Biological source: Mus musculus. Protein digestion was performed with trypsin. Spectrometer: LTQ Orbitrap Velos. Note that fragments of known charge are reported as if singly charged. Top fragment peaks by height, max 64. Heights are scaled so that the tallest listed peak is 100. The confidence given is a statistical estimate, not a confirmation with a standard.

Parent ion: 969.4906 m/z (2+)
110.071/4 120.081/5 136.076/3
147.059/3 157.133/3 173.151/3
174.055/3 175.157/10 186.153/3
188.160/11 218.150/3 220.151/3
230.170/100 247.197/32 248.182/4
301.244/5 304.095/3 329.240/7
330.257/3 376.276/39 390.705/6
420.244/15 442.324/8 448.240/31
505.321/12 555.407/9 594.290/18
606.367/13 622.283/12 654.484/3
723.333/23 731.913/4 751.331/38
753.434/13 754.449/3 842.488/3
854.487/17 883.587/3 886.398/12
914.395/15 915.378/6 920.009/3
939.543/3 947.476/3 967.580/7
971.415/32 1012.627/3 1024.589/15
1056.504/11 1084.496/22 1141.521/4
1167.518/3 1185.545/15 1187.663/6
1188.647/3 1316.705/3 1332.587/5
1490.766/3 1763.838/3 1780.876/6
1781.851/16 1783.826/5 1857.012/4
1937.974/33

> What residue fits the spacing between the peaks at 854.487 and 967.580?
That is a gap of 113.093, so it matches leucine or isoleucine (L/I) (residue mass 113.084).

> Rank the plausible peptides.
(tmt)-W(diox)C(pam)EYGLTFTEK(tmt) (probable)

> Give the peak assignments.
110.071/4 [n/a] 120.081/5 [immonium F] 136.076/3 [immonium Y]
147.059/3 [n/a] 157.133/3 [n/a] 173.151/3 [n/a]
174.055/3 [n/a] 175.157/10 [n/a] 186.153/3 [n/a]
188.160/11 [n/a] 218.150/3 [n/a] 220.151/3 [n/a]
230.170/100 [cleaved tag] 247.197/32 [n/a] 248.182/4 [n/a]
301.244/5 [n/a] 304.095/3 [int(C(pam)E)] 329.240/7 [n/a]
330.257/3 [n/a] 376.276/39 [y1] 390.705/6 [n/a]
420.244/15 [a1] 442.324/8 [n/a] 448.240/31 [b1]
505.321/12 [y2] 555.407/9 [n/a] 594.290/18 [a2]
606.367/13 [y3] 622.283/12 [b2] 654.484/3 [n/a]
723.333/23 [a3] 731.913/4 [n/a] 751.331/38 [b3]
753.434/13 [y4] 754.449/3 [n/a] 842.488/3 [n/a]
854.487/17 [y5] 883.587/3 [n/a] 886.398/12 [a4]
914.395/15 [b4] 915.378/6 [n/a] 920.009/3 [n/a]
939.543/3 [n/a] 947.476/3 [n/a] 967.580/7 [y6]
971.415/32 [b5] 1012.627/3 [n/a] 1024.589/15 [y7]
1056.504/11 [a6] 1084.496/22 [b6] 1141.521/4 [n/a]
1167.518/3 [b7-18] 1185.545/15 [b7] 1187.663/6 [y8]
1188.647/3 [n/a] 1316.705/3 [y9] 1332.587/5 [n/a]
1490.766/3 [y10] 1763.838/3 [n/a] 1780.876/6 [n/a]
1781.851/16 [n/a] 1783.826/5 [n/a] 1857.012/4 [n/a]
1937.974/33 [precursor]

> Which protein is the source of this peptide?
Non-selective voltage-gated ion channel VDAC2 (Vdac2, Q60930), residues 76 to 86.

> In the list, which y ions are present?
y1, y2, y3, y4, y5, y6, y7, y8, y9 and y10.